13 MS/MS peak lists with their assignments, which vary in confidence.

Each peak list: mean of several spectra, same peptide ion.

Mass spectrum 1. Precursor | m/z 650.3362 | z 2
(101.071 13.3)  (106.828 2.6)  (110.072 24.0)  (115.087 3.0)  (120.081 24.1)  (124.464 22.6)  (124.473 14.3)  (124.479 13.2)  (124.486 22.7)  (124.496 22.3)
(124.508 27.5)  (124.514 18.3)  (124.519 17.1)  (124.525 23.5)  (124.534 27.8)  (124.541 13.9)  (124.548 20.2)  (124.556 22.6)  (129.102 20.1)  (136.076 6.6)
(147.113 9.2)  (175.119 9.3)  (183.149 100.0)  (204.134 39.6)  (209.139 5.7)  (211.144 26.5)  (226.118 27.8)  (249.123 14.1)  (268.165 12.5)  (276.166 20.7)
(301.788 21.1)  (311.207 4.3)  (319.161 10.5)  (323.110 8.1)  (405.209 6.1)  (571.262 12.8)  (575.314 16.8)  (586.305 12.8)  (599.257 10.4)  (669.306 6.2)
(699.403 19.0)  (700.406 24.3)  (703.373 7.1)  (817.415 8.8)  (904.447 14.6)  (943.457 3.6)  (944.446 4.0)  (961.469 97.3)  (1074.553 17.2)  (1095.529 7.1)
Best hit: GAPIGSNQGLETR 99%
Fragment annotation: 101.07 [a2], 175.12 [y1], 226.12 [b3], 268.17 [int(PIG)], 276.17 [y2], 405.21 [y3], 575.31 [y5], 586.31 [y11^2], 703.37 [y6], 817.42 [y7], 904.45 [y8], 943.46 [y9-H2O], 944.45 [y9-NH3], 961.47 [y9], 1074.55 [y10]

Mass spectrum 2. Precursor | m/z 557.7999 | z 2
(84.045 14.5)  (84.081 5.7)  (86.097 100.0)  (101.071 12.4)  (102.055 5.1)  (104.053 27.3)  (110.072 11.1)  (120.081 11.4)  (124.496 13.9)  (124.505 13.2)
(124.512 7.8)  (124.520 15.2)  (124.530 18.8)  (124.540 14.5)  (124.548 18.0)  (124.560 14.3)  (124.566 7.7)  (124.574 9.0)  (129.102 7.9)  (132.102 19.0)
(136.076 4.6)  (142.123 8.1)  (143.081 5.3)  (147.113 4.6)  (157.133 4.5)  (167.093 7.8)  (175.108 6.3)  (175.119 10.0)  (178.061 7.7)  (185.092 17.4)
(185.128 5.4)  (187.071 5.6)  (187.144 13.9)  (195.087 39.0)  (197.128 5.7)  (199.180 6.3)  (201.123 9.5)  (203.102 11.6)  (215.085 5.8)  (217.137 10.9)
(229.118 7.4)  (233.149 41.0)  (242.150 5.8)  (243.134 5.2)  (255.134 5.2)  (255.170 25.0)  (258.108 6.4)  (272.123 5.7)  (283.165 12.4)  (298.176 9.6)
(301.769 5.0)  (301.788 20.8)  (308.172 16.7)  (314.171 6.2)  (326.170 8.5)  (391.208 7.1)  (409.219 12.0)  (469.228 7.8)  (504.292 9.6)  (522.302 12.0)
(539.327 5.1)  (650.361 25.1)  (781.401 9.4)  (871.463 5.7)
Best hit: GHLTLQMTTL 99%
Fragment annotation: 84.05 [immonium Q-NH3], 86.10 [immonium L/I], 101.07 [immonium Q], 104.05 [immonium M], 110.07 [immonium H], 132.10 [y1], 167.09 [a2], 175.11 [int(TT-CO)], 185.09 [int(TT-H2O)], 195.09 [b2], 203.10 [int(TT)], 233.15 [y2], 242.15 [int(LQ)], 308.17 [b3], 391.21 [b7^2], 409.22 [b4], 504.29 [b5-H2O], 522.30 [b5], 650.36 [b6], 781.40 [b7]

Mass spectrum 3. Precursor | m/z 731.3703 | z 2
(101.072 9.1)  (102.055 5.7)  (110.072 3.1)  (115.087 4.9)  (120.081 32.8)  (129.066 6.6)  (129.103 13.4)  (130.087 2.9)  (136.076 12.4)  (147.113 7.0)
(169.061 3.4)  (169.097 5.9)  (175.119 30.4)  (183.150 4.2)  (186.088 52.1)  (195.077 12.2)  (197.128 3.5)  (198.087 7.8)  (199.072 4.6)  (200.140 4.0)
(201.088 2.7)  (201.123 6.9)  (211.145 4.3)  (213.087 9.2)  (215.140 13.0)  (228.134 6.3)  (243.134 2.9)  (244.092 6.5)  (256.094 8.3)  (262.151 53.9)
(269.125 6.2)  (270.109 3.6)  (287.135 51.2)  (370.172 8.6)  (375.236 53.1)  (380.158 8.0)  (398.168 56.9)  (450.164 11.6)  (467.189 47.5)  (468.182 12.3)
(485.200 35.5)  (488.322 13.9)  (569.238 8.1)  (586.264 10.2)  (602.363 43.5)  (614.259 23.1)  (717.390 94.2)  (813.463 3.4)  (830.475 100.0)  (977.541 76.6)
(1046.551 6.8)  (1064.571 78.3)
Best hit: E[Glu->pyro-Glu]TGQSFLDNILSR 99%
Fragment annotation: 101.07 [immonium Q], 120.08 [immonium F], 175.12 [y1], 186.09 [int(GQ)], 195.08 [b2-H2O], 200.14 [int(NI-CO)], 201.12 [int(LS)], 213.09 [b2], 228.13 [int(NI)], 262.15 [y2], 269.13 [int(TGQ-H2O)], 270.11 [b3], 287.14 [int(TGQ)], 370.17 [a4], 375.24 [y3], 380.16 [b4-H2O], 398.17 [b4], 467.19 [b5-H2O], 485.20 [b5], 488.32 [y4], 602.36 [y5], 614.26 [b6-H2O], 717.39 [y6], 830.48 [y7], 977.54 [y8], 1064.57 [y9]

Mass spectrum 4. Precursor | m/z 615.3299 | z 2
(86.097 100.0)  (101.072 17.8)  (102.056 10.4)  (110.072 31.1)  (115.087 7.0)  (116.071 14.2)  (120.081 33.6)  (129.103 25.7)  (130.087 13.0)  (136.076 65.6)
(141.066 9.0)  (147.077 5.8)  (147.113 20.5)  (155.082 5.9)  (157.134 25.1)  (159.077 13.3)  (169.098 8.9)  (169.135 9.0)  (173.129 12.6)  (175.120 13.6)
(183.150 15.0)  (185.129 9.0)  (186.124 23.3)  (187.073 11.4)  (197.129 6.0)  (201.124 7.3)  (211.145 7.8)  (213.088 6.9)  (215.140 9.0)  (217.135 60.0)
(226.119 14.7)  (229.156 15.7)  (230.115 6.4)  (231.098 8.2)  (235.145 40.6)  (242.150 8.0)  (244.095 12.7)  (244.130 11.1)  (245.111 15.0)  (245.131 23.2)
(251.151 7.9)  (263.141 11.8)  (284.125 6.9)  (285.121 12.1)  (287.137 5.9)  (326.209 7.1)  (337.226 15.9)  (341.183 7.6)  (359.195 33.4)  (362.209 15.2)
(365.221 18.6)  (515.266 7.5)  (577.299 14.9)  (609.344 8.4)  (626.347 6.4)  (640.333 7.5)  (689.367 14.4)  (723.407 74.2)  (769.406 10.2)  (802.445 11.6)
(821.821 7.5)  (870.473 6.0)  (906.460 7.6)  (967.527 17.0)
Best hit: GEGALIHELYK 99%
Fragment annotation: 86.10 [immonium L/I], 102.06 [immonium E], 110.07 [immonium H], 129.10 [y1-H2O], 130.09 [y1-NH3], 136.08 [immonium Y], 147.11 [y1], 159.08 [a2], 187.07 [b2], 242.15 [int(GAL)], 244.10 [b3], 689.37 [y5], 802.45 [y6]

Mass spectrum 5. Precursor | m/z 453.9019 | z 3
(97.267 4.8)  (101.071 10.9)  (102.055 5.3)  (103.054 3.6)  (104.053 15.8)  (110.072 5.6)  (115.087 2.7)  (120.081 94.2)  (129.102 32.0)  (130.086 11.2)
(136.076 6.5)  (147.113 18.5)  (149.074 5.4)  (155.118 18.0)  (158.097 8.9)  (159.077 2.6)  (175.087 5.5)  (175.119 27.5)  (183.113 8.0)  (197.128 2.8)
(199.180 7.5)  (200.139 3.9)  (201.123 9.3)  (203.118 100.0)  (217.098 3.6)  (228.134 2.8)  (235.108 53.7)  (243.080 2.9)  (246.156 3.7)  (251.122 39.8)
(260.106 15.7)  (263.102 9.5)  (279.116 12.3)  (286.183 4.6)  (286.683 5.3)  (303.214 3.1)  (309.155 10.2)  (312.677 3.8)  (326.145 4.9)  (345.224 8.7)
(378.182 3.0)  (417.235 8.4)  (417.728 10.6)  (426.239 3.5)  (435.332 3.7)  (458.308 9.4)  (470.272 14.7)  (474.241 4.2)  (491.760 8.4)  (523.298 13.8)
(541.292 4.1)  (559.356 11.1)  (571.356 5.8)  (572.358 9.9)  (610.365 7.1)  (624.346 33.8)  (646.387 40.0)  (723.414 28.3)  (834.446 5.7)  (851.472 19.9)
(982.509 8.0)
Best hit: FMVMQVTGYKR 99%
Fragment annotation: 101.07 [immonium Q], 104.05 [immonium M], 120.08 [immonium F], 136.08 [immonium Y], 159.08 [int(TG)], 175.12 [y1], 183.11 [int(VT-H2O)], 200.14 [int(QV-CO)], 201.12 [int(VT)], 228.13 [int(QV)], 251.12 [a2], 260.11 [int(MQ)], 279.12 [b2], 303.21 [y2], 312.68 [y5^2], 378.18 [b3], 417.24 [y7-H2O^2], 417.73 [y7-NH3^2], 426.24 [y7^2], 491.76 [y8^2], 523.30 [y4], 541.29 [y9^2], 624.35 [y5], 723.41 [y6], 834.45 [y7-NH3], 851.47 [y7], 982.51 [y8]

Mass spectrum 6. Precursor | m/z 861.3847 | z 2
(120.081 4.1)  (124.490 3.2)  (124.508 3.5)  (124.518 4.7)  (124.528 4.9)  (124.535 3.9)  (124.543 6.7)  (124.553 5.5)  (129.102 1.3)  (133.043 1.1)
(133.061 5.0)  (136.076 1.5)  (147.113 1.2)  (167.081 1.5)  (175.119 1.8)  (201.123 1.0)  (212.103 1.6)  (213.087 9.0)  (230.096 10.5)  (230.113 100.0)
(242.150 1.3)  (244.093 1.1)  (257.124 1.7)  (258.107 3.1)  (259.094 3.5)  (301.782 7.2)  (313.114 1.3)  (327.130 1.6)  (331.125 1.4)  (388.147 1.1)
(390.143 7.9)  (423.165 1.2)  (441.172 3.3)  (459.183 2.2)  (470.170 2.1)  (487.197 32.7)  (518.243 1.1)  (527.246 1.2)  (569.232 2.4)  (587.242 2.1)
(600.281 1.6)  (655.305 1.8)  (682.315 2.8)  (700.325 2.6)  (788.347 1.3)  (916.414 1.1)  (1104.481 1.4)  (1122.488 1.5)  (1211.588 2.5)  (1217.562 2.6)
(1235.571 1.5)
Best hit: GGTDGAQLSFMGLPC[Carbamidomethyl]PN 99%
Fragment annotation: 120.08 [immonium F], 133.04 [immonium C(cam)], 133.06 [y1], 201.12 [int(LS)], 212.10 [y2-H2O], 213.09 [y2-NH3], 230.11 [y2], 242.15 [int(QL)], 244.09 [int(DGA)], 257.12 [int(GAQ)], 313.11 [b4-H2O], 331.13 [b4], 388.15 [b5], 390.14 [y3], 423.17 [int(SFMG)], 441.17 [b6-H2O], 459.18 [b6], 470.17 [y4-NH3], 487.20 [y4], 569.23 [b7-H2O], 587.24 [b7], 600.28 [y5], 682.32 [b8-H2O], 700.33 [b8], 788.35 [y7], 916.41 [b10-H2O], 1104.48 [b12-H2O], 1122.49 [b12], 1217.56 [b13-H2O], 1235.57 [b13]

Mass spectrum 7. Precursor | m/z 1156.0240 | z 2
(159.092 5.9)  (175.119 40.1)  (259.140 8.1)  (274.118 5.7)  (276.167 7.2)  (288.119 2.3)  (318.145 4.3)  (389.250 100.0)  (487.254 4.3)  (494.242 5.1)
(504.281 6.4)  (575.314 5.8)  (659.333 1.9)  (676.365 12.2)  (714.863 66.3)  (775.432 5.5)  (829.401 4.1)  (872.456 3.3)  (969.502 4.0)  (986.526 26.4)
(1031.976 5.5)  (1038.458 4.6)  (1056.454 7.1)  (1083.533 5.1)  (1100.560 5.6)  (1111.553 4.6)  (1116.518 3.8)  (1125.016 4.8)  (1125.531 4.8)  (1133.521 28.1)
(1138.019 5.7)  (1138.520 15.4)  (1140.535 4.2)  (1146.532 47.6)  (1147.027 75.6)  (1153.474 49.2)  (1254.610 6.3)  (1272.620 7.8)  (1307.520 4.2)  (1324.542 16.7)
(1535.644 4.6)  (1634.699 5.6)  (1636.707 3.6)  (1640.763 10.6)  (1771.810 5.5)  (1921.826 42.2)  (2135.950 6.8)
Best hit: FTSWMGGDRDGN[Deamidated]PNVTADITR 50% or FTSWMGGDRDGNPN[Deamidated]VTADITR 50%
Fragment annotation for the first candidate: 159.09 [immonium W], 175.12 [y1], 259.14 [y2-NH3], 274.12 [int(SW)], 276.17 [y2], 288.12 [int(TAD)], 318.15 [b3-H2O], 389.25 [y3], 487.25 [y4-NH3], 504.28 [y4], 575.31 [y5], 659.33 [y6-NH3], 676.37 [y6], 775.43 [y7], 872.46 [y8-NH3], 969.50 [y9-NH3], 986.53 [y9], 1031.98 [y19^2], 1038.46 [b9], 1083.53 [y10-H2O], 1147.03 [precursor-H2O^2], 1153.47 [b10], 1307.52 [b12-H2O], 1640.76 [y16-H2O], 1771.81 [y17-H2O]

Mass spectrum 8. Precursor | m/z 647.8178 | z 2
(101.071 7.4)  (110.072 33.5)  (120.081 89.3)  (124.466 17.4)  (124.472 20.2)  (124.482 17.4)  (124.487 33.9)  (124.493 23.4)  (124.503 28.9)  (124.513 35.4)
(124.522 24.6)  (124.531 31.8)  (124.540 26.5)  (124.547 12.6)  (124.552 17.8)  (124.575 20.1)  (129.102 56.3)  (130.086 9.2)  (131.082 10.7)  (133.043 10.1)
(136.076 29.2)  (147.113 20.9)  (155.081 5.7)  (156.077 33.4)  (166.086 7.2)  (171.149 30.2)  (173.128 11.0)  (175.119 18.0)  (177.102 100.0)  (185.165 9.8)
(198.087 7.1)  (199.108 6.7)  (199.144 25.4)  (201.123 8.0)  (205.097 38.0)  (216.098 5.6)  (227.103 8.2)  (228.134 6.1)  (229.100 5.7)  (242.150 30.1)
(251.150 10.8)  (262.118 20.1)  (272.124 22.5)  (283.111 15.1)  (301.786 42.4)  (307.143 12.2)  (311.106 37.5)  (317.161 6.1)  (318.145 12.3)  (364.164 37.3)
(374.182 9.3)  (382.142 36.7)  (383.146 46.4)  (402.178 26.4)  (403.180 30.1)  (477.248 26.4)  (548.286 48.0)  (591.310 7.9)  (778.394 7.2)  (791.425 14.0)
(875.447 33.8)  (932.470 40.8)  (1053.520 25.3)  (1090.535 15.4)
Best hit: GFGTGPMVALGC[Carbamidomethyl]K 99%
Fragment annotation: 120.08 [immonium F], 129.10 [y1-H2O], 130.09 [y1-NH3], 133.04 [immonium C(cam)], 147.11 [y1], 177.10 [a2], 198.09 [int(GTG-H2O)], 205.10 [b2], 216.10 [int(GTG)], 242.15 [int(ALG)], 262.12 [b3], 307.14 [y2], 364.16 [y3], 402.18 [b5-H2O], 477.25 [y4], 548.29 [y5], 778.39 [y7], 875.45 [y8], 932.47 [y9], 1090.54 [y11]

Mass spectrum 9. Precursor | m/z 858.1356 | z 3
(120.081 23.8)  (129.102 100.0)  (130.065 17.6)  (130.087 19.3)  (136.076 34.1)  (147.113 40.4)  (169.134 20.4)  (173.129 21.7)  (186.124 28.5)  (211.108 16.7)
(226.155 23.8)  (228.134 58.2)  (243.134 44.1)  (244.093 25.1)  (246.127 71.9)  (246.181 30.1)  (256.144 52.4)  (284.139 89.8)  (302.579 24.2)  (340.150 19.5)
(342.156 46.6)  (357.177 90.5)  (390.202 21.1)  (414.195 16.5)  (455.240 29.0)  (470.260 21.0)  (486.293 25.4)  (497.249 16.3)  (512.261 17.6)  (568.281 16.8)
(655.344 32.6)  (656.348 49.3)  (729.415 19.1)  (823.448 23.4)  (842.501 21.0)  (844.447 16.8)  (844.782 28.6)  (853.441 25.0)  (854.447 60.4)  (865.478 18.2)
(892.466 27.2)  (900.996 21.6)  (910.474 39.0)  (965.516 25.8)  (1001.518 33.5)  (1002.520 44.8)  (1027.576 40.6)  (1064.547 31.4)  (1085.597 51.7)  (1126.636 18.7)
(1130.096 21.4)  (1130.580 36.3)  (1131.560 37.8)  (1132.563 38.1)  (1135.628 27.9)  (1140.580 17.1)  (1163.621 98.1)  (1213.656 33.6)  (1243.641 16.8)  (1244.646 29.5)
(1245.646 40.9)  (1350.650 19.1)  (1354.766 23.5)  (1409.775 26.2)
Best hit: GFHIGPTISPGVPWVNALDKPVSLA 99%
Fragment annotation: 120.08 [immonium F], 342.16 [b3], 414.20 [int(NALD)], 455.24 [b4], 486.29 [y5], 497.25 [int(PWVN)], 512.26 [b5], 568.28 [int(PWVNA)], 729.42 [y7], 823.45 [b8], 842.50 [y8], 892.47 [b9-H2O], 910.47 [b9], 1027.58 [y10], 1064.55 [b11], 1126.64 [y11], 1135.63 [a12], 1163.62 [b12], 1409.78 [y13]

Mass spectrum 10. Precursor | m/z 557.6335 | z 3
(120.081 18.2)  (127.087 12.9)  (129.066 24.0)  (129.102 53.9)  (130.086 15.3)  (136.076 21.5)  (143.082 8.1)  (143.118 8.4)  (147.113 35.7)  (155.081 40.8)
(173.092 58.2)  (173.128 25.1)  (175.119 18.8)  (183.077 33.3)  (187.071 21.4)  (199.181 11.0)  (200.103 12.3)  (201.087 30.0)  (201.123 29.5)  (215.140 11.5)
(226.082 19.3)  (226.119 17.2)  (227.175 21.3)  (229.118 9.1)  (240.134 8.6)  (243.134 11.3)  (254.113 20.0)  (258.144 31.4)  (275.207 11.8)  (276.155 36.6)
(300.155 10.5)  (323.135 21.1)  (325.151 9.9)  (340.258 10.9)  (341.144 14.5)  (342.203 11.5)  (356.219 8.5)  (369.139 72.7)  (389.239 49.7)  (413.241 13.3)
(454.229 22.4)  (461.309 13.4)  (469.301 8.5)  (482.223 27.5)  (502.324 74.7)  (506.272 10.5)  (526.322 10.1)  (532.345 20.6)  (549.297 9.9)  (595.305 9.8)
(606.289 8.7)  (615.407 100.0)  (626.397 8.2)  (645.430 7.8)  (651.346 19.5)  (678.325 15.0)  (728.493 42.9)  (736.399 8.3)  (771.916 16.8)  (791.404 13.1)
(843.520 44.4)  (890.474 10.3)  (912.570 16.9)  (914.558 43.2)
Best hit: GAAAVHFEDQLASVKK 90%
Fragment annotation: 120.08 [immonium F], 129.07 [b2], 129.10 [y1-H2O], 130.09 [y1-NH3], 147.11 [y1], 200.10 [b3], 275.21 [y2], 461.31 [y4], 532.35 [y5], 645.43 [y6], 651.35 [y11^2], 736.40 [y13^2], 771.92 [y14^2]

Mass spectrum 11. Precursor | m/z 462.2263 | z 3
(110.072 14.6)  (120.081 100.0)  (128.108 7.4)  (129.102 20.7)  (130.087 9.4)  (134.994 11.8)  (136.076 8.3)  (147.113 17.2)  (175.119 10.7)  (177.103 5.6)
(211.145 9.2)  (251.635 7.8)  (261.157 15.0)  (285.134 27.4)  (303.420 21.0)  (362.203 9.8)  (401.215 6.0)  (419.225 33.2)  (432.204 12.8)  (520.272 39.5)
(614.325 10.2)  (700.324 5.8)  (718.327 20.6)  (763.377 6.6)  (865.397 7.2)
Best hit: FHFATGGFTGTGGK 99%
Fragment annotation: 110.07 [immonium H], 120.08 [immonium F], 129.10 [y1-H2O], 130.09 [y1-NH3], 147.11 [y1], 251.64 [y6-H2O^2], 261.16 [y3], 285.13 [b2], 362.20 [y4], 401.22 [y5-H2O], 419.23 [y5], 432.20 [b3], 520.27 [y6], 700.32 [b7-H2O], 718.33 [b7], 763.38 [y9-H2O], 865.40 [b8]

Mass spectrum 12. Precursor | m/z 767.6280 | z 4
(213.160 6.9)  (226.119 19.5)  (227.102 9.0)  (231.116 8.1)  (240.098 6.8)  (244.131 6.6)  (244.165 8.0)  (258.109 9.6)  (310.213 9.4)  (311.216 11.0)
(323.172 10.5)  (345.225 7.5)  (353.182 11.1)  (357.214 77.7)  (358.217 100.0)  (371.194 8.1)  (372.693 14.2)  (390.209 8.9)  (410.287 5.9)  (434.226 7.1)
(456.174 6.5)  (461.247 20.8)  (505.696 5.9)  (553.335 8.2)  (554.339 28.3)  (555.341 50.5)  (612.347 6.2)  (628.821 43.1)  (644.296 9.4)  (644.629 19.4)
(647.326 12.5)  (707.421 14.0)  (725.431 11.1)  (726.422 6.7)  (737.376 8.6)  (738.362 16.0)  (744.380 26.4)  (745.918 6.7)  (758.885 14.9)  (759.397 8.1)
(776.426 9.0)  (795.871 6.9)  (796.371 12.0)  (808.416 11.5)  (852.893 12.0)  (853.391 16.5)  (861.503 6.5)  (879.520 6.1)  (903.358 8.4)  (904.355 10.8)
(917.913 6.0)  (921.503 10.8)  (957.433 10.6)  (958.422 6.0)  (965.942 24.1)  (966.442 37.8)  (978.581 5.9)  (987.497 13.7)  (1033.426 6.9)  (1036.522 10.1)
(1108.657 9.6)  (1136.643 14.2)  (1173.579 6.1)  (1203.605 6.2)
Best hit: EVLNRIPGVSAPEN[Deamidated]N[Deamidated]GTGSHDLAMNFGIR 99%
Fragment annotation: 226.12 [int(GVS-H2O)], 244.13 [int(GVS)], 345.23 [y3], 461.25 [y8^2], 612.35 [b5], 644.63 [y18^3], 707.42 [b6-H2O], 725.43 [b6], 726.42 [b6+i], 737.38 [y6], 738.36 [y14^2], 795.87 [y15^2], 796.37 [y15^2+i], 808.42 [y7], 853.39 [y16^2], 861.50 [b8-H2O], 879.52 [b8], 917.91 [y17^2], 921.50 [y8], 957.43 [y18-H2O^2], 966.44 [y18^2], 978.58 [b9], 1036.52 [y9], 1108.66 [a11], 1136.64 [b11], 1173.58 [y10]

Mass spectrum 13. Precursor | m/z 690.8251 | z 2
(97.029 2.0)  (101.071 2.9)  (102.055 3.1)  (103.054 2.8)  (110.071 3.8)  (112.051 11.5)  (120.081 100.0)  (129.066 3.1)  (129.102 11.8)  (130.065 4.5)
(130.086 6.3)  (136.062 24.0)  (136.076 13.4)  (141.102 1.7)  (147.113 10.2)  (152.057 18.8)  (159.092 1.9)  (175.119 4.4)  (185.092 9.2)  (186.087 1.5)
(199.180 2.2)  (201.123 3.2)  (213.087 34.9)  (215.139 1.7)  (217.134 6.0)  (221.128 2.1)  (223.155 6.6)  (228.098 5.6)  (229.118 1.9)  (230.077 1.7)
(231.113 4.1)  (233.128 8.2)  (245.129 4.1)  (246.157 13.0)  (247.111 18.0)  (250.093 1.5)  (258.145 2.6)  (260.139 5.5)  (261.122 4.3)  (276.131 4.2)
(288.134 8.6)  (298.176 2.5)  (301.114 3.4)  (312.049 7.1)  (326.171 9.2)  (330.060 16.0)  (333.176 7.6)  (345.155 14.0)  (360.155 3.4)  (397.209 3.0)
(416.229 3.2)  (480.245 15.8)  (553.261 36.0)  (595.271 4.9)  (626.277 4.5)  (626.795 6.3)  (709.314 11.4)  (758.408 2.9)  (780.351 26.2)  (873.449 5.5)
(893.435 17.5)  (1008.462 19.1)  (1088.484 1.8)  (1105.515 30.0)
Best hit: GAFPDIANDFGEK 99%
Fragment annotation: 101.07 [a2], 102.06 [immonium E], 120.08 [immonium F], 129.07 [b2], 129.10 [y1-H2O], 130.09 [y1-NH3], 147.11 [y1], 185.09 [int(PD-CO)], 186.09 [int(AN)], 201.12 [int(DI-CO)], 213.09 [int(PD)], 217.13 [int(FP-CO)], 229.12 [int(DI)], 230.08 [int(ND)], 245.13 [int(FP)], 258.15 [y2-H2O], 276.13 [b3], 301.11 [int(AND)], 326.17 [int(PDI)], 333.18 [y3], 360.16 [int(FPD)], 397.21 [int(PDIA)], 480.25 [y4], 553.26 [y10^2], 595.27 [y5], 626.28 [int(PDIAND)], 626.80 [y11^2], 709.31 [y6], 780.35 [y7], 893.44 [y8], 1008.46 [y9]

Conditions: Species of origin: Escherichia coli. The data were collected using HCD fragmentation.